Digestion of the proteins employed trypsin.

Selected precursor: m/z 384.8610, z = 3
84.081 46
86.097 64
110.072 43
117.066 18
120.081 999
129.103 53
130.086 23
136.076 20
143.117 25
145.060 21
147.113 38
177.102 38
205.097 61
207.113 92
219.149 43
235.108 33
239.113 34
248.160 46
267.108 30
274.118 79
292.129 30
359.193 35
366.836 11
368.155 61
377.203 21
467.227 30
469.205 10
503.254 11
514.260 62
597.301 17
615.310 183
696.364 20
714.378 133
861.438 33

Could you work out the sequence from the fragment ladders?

The precursor ion (m/z 384.8610, charge 3+) has a neutral mass of 1151.561 Da.

y series read C-terminus first; origin at water plus a proton (19.018):
y1 147.113: +128.095 = K
y2 248.160: +101.047 = T
y3 377.203: +129.043 = E
y4 514.260: +137.057 = H
y5 615.310: +101.050 = T
y6 714.378: +99.068 = V
y7 861.438: +147.060 = F
The last y ion falls 291.13 short of MH+, which corresponds to possibly Q + Y (order not shown)

b series from the N-terminal end, starting value H+ (1.007):
b2 205.097: +204.090 = possibly F + G (order not shown)
b3 292.129: +87.032 = S

Result: [204.090]SFVTHETK, incomplete where a mass is shown.

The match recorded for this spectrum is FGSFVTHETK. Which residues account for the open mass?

FG accounts for the 204.090 gap (calc. 204.090).
Whole peptide: calculated 1151.561 Da, measured 1151.561.

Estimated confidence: almost certain, 99%
Assigned peaks: 84.081 K-NH3 immonium; 110.072 H immonium; 117.066 internal-GS-CO; 120.081 F immonium; 129.103 y1-H2O; 130.086 y1-NH3; 145.060 internal-GS; 147.113 y1; 177.102 a2; 205.097 b2; 207.113 internal-SF-CO; 235.108 internal-SF; 239.113 internal-TH; 248.160 y2; 267.108 internal-HE; 274.118 b3-H2O; 292.129 b3; 359.193 y3-H2O; 368.155 internal-THE; 377.203 y3; 467.227 internal-VTHE; 469.205 internal-THET; 503.254 y9 2+; 514.260 y4; 597.301 y5-H2O; 615.310 y5; 696.364 y6-H2O; 714.378 y6; 861.438 y7